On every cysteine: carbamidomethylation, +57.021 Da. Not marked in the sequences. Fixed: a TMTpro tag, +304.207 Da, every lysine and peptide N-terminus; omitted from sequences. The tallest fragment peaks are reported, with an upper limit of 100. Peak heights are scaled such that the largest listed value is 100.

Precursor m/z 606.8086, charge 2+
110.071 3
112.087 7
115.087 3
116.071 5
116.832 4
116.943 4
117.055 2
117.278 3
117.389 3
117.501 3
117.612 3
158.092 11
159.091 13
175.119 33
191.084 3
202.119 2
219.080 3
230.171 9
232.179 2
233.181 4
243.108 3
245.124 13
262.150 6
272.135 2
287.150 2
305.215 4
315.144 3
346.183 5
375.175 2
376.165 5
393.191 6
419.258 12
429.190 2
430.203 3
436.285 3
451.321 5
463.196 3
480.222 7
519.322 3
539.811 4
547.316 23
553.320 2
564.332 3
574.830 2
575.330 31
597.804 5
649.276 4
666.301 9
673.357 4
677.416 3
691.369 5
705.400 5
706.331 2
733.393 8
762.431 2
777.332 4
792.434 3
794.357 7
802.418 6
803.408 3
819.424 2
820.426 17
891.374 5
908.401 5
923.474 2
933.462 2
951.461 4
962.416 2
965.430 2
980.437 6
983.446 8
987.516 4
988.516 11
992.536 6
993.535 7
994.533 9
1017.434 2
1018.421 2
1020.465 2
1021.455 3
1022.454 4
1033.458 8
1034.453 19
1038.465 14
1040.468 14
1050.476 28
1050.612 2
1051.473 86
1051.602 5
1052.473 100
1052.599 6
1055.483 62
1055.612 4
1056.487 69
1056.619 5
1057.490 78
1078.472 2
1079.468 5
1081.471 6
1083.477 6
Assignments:
m/z 112.087: imm. R-NH3
m/z 158.092: y1-NH3
m/z 159.091: imm. W
m/z 175.119: y1
m/z 245.124: y2-NH3
m/z 262.150: y2
m/z 305.215: cleaved tag
m/z 376.165: y3-NH3
m/z 393.191: y3
m/z 419.258: b1
m/z 463.196: y4-NH3
m/z 480.222: y4
m/z 519.322: a2
m/z 547.316: b2
m/z 597.804: precursor-H2O^2
m/z 649.276: y5-NH3
m/z 666.301: y5
m/z 705.400: a3
m/z 733.393: b3
m/z 777.332: y6-NH3
m/z 792.434: a4
m/z 794.357: y6
m/z 802.418: b4-H2O
m/z 820.426: b4
m/z 923.474: a5
m/z 933.462: b5-H2O
m/z 951.461: b5
Peptide: NQWSMSR (99%)
Mods: only the fixed ones
Error: -1.3 ppm
Bonds covered: 6 of 6
Species: Homo sapiens
Observed mass: 1211.603 Da
Stretches of unproven order: none

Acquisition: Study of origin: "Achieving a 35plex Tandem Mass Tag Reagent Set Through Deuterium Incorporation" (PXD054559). Origin (species): Homo sapiens. Recorded for this sample: material: cells. Digest: trypsin. Fragmentation by HCD.